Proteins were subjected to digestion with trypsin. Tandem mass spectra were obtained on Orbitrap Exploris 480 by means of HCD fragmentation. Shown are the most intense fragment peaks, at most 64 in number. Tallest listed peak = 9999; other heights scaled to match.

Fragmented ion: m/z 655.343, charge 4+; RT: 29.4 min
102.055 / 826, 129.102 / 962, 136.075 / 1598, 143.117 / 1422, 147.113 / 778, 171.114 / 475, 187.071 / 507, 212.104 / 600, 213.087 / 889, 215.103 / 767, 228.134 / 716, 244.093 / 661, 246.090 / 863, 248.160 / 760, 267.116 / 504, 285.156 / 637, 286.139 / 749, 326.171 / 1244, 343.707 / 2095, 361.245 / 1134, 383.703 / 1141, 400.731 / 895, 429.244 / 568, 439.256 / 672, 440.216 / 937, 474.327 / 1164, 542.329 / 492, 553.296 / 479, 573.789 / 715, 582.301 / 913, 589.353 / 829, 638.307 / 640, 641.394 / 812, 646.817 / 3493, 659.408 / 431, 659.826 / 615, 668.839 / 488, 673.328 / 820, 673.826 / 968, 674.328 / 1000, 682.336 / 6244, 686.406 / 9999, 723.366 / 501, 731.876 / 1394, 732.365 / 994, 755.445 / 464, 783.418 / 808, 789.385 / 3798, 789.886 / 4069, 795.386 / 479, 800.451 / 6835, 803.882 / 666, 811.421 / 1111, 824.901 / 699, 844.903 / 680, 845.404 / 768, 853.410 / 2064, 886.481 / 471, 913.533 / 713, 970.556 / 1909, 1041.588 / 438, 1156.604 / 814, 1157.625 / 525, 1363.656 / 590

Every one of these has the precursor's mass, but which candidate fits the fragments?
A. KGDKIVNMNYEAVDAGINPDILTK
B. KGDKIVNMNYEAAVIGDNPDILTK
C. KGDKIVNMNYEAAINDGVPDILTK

Candidate A. How many b and y ions does each candidate match? 26 for A, 18 for B and 16 for C.

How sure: near certain
Ions assigned: 686.406: y6; 800.451: y7; 682.336: b12(2+); 789.886: b14(2+) isotope; 789.385: b14(2+); 646.817: b11(2+); 343.707: y6(2+); 853.410: b16(2+); 970.556: y9; 136.075: immonium Y; 143.117: internal-AV-CO; 731.876: b13(2+); 326.171: internal-PDI; 474.327: y4; 361.245: y3; 674.328: b12-NH3(2+) isotope; 673.826: b12-NH3(2+); 129.102: y1-H2O; 440.216: internal-INPD; 582.301: b10(2+); 400.731: y7(2+); 213.087: internal-PD; 246.090: internal-NM; 589.353: y5; 102.055: immonium E; 673.328: b12-H2O(2+); 1156.604: y11; 641.394: b6; 783.418: y7-NH3; 147.113: y1; 845.404: b16-NH3(2+) isotope; 215.103: internal-VD; 248.160: y2; 286.139: internal-AVD; 228.134: internal-IN; 573.789: b10-NH3(2+); 913.533: y8; 824.901: b15(2+); 844.903: b16-NH3(2+); 439.256: internal-PDIL; 244.093: internal-DAG; 638.307: b11-NH3(2+); 285.156: internal-GIN; 212.104: internal-NP; 1363.656: b12; 429.244: b4; 187.071: internal-DA; 723.366: b13-NH3(2+); 542.329: b5; 171.114: internal-AV; 886.481: b8; 755.445: b7; 1041.588: y10